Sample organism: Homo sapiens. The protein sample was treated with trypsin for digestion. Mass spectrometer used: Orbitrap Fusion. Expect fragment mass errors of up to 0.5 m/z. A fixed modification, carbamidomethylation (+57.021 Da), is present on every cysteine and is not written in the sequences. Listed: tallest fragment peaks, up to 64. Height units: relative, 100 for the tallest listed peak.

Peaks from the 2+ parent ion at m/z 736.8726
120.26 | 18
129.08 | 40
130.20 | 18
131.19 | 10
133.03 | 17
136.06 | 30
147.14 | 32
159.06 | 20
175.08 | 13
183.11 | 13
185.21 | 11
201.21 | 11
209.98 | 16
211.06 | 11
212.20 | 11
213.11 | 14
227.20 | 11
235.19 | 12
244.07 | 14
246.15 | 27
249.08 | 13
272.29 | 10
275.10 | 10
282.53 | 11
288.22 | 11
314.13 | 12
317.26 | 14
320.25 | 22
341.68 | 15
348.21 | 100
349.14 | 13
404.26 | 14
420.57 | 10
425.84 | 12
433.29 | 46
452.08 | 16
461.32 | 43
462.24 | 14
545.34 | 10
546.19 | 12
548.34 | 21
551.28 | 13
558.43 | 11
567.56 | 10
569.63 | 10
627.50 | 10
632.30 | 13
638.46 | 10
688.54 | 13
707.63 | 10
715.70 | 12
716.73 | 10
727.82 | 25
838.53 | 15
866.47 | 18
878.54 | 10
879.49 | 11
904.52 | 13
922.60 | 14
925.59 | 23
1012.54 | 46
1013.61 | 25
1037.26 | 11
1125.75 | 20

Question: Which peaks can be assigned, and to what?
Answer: y1+ 147.14; y2+ 246.15; y3+ 317.26; y4+ 404.26; y5+ 551.28; y8+ 838.53; y9+ 925.59; y10+ 1012.54; y11+ 1125.75; b3+ 348.21; b4+ 461.32; b5+ 548.34; b9+ 922.60; y1-H2O+ 129.08; b9-H2O+ 904.52; a2+ 183.11; a3+ 320.25; a4+ 433.29; prec-H2O++ 727.82; imm F 120.26; b4+ isotope 462.24; y10+ isotope 1013.61

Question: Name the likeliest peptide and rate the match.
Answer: {"[Gln->pyro-Glu]-QVHLSSGTEFSAVK": "99%"}

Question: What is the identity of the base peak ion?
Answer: m/z 348.21 represents b3+, namely the first 3 residues (QVH), charge 1+.

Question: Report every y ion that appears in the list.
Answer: y1, y2, y3, y4, y5, y8, y9, y10 and y11.

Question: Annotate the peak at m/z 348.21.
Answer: m/z 348.21 is assigned as b3+, that is, the first 3 residues (QVH), charge 1+.